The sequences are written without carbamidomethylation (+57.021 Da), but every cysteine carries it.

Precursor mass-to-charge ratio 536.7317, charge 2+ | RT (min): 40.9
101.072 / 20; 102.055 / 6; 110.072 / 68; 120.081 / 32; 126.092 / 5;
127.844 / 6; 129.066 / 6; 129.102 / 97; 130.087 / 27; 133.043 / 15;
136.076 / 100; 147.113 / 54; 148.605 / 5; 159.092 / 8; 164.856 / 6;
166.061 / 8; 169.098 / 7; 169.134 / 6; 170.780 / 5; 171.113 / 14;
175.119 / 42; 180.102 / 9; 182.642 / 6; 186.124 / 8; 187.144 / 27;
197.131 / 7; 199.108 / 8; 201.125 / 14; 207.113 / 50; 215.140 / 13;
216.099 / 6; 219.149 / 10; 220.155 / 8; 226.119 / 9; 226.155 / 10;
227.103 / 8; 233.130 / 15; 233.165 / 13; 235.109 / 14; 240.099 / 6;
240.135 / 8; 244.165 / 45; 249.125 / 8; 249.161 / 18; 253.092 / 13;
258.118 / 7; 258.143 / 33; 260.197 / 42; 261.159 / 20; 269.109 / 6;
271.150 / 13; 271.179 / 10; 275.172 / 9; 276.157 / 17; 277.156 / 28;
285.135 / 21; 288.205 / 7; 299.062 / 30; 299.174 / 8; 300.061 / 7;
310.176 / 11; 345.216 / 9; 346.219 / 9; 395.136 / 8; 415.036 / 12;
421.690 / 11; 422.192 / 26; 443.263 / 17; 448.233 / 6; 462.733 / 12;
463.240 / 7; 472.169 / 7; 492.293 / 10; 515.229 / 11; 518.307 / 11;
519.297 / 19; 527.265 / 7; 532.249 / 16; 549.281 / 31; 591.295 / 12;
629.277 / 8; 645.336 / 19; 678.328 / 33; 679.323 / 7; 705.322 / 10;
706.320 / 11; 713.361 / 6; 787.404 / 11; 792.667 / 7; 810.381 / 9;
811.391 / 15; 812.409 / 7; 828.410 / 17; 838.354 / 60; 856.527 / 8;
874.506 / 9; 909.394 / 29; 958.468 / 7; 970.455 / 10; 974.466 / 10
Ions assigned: 102.055 imm(E), 133.043 imm(C(cam)), 136.076 imm(Y), 175.119 y1, 207.113 a2, 235.109 b2, 271.179 y2-NH3, 288.205 y2, 395.136 b3, 448.233 y3, 532.249 y4-NH3, 549.281 y4, 678.328 y5, 838.354 y6, 909.394 y7
Ranked matches:
1. YACETCIR | almost certain, 99%
PTMs: only the fixed ones
Chemical formula: C43H69N13O15S2
Monoisotopic mass: 1071.4478 Da
Mass error: +1.0 ppm
Intensity explained: 26%
Bonds covered: 7 of 7
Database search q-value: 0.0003
Precursor neutral mass: 1071.449 Da
Order taken from the database: none

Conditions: Digestion of the proteins employed trypsin. Fragmentation used: HCD.